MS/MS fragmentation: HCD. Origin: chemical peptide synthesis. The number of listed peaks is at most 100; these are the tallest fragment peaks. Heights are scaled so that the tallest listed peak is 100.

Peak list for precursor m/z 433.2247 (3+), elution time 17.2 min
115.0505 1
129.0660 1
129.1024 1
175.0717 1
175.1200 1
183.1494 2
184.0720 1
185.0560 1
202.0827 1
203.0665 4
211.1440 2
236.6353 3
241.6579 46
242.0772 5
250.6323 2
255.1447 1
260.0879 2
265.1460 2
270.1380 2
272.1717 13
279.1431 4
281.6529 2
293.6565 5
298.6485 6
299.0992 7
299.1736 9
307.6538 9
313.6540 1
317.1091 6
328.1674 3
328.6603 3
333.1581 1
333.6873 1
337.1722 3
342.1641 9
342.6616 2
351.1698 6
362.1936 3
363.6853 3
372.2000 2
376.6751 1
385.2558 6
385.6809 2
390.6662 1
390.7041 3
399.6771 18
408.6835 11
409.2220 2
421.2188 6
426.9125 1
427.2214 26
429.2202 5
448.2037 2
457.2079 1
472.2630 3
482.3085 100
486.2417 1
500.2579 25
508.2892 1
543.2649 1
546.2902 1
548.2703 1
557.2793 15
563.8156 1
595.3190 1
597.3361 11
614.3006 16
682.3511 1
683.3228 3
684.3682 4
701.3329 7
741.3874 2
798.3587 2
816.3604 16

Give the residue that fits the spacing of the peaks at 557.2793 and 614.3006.
Difference 57.0213, in line with glycine (G) (residue mass 57.0215).

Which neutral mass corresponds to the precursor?
Mass (neutral) 1296.652 Da, computed as (m/z − 1.00728) × 3.

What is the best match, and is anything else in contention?
GRASGAGGSDPLPR
Chance of being right: 0.99
Alternatives: n/a

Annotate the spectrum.
175.1200 y1, 272.1717 y2, 385.2558 y3, 482.3085 y4, 241.6579 y4²⁺, 597.3361 y5, 299.1736 y5²⁺, 684.3682 y6, 741.3874 y7, 372.2000 b4, 429.2202 b5, 500.2579 b6, 250.6323 b6²⁺, 557.2793 b7, 279.1431 b7²⁺, 614.3006 b8, 307.6538 b8²⁺, 701.3329 b9, 351.1698 b9²⁺, 816.3604 b10, 408.6835 b10²⁺, 457.2079 b11²⁺, 255.1447 y2-NH3, 362.1936 y7-H2O²⁺, 390.7041 y8-H2O²⁺, 270.1380 b7-H2O²⁺, 298.6485 b8-H2O²⁺, 683.3228 b9-H2O, 342.1641 b9-H2O²⁺, 399.6771 b10-H2O²⁺, 448.2037 b11-H2O²⁺, 472.2630 a6, 427.2214 p-H2O³⁺, 115.0505 int. GG, 129.0660 int. GA, 175.0717 int. SD-CO, 183.1494 int. PL-CO, 184.0720 int. GGS-H2O, 185.0560 int. SD-H2O, 202.0827 int. GGS, 203.0665 int. SD, 211.1440 int. PL, 242.0772 int. GSD-H2O, 260.0879 int. GSD, 317.1091 int. GGSD

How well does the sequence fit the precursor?
Expected m/z 433.2251; deviation -0.9 ppm.

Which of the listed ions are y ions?
y1, y2, y3, y4, y5, y6 and y7.